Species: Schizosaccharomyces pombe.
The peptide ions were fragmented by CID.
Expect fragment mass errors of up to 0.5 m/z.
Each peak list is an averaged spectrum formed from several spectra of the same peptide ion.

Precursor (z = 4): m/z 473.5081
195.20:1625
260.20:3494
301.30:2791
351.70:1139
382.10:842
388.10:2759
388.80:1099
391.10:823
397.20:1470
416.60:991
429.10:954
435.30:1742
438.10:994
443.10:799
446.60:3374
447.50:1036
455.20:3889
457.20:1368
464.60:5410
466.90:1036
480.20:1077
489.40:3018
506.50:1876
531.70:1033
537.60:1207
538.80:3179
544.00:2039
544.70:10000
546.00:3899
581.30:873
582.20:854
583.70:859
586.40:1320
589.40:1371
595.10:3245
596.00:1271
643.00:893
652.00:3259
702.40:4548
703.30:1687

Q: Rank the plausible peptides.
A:
#1 C[Carbamidomethyl]TLITHGGHLVLVDDLK (confident)

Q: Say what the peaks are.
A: 702.40 y6, 546.00 b10^2+, 260.20 y2, 652.00 y12^2+ or b12^2+, 595.10 b11^2+, 489.40 b9^2+, 506.50 y14^3+ or b14^3+, 435.30 y12^3+ or b12^3+, 703.30 y6 M+1, 589.40 y5 or b5, 586.40 b11-H2O^2+, 643.00 b12-H2O^2+ or y12-H2O^2+, 583.70 y11^2+